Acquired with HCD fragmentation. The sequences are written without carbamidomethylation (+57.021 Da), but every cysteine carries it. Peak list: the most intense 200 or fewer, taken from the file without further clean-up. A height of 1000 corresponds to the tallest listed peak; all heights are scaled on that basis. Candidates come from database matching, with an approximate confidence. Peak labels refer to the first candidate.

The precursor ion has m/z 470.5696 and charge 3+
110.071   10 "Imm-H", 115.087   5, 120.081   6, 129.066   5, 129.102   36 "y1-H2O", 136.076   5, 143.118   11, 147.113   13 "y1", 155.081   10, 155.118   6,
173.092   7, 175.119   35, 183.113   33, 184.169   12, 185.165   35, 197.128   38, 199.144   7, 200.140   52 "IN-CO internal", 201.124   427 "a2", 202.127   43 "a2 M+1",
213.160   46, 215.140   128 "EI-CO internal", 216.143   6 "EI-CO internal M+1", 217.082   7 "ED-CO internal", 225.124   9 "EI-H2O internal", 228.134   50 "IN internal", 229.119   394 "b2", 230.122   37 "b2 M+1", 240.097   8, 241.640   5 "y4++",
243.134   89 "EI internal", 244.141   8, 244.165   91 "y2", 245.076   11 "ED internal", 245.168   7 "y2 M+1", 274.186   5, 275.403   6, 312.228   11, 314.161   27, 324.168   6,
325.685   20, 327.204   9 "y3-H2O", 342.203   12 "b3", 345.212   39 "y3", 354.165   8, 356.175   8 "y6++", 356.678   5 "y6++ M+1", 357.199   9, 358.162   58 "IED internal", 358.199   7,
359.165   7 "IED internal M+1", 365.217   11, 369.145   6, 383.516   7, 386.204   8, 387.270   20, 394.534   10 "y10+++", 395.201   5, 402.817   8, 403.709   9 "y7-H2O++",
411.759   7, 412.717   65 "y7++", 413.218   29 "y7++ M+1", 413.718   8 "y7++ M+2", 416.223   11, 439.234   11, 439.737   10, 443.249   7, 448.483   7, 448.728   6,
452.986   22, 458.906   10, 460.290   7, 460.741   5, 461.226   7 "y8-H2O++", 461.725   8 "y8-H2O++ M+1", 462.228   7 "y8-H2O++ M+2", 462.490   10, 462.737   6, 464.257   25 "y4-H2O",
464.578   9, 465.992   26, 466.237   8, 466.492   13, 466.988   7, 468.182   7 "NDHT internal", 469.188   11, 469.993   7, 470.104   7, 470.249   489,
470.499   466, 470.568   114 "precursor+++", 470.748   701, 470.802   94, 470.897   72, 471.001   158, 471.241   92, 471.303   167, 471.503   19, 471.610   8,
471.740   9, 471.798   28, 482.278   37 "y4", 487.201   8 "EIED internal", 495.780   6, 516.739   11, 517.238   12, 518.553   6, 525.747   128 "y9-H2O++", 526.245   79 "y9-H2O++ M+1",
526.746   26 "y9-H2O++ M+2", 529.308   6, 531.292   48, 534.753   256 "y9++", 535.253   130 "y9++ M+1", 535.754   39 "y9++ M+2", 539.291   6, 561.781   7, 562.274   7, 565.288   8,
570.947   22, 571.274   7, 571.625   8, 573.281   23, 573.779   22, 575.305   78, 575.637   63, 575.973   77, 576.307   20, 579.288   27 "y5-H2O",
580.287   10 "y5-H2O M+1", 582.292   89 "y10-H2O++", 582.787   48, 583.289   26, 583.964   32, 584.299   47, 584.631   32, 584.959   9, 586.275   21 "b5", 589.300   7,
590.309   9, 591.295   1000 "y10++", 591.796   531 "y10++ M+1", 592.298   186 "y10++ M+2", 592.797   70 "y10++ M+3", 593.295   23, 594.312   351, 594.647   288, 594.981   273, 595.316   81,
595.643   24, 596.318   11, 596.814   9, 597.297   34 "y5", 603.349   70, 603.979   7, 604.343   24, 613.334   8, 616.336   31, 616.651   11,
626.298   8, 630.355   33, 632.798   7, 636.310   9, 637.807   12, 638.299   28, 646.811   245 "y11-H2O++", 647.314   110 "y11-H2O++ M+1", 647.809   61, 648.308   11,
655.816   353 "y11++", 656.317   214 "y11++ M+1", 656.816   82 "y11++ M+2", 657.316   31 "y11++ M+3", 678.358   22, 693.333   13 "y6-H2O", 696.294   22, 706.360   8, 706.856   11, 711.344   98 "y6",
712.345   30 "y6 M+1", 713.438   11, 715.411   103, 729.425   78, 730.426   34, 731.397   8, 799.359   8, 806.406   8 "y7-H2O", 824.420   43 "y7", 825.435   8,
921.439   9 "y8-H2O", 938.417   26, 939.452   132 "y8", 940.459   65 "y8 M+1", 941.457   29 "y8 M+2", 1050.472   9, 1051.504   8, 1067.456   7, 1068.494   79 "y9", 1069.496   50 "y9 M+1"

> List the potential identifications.
#1 VEIEDINDHTPK, 99%